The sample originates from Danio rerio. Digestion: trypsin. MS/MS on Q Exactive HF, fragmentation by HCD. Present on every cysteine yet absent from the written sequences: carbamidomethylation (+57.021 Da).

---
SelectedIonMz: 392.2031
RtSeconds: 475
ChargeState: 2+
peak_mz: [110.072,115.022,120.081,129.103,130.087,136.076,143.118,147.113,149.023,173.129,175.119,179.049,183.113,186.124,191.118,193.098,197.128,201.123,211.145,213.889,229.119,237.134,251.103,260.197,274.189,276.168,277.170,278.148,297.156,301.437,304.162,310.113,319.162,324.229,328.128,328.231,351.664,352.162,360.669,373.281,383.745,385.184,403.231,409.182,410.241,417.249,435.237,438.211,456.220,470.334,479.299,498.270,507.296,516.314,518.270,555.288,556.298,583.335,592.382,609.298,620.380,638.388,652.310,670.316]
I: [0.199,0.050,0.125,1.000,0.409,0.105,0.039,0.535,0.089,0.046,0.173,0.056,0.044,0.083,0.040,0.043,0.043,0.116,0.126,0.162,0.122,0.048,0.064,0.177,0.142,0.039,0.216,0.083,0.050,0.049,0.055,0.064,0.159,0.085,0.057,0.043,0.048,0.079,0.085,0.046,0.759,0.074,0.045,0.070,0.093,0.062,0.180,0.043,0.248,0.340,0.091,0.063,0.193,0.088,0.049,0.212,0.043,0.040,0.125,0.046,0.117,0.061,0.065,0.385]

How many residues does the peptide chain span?
Number of residues: 7.

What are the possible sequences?
LDVHGDK
Est. probability: 99%
Next best: none close

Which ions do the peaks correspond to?
immonium H (110.072), y1-H2O (129.103), y1-NH3 (130.087), y1 (147.113), a2 (201.123), b2 (229.119), y5²⁺ (278.148), HGD internal (310.113), y3 (319.162), DVH internal (352.162), DVHG internal (409.182), y4-H2O (438.211), y4 (456.220), y5 (555.288), y6-H2O (652.310), y6 (670.316)

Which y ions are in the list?
y1, y3, y4, y5 and y6.

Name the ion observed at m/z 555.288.
The peak at m/z 555.288 is assigned to y5, which represents the last 5 residues (VHGDK), charge 1+.

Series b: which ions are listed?
b2.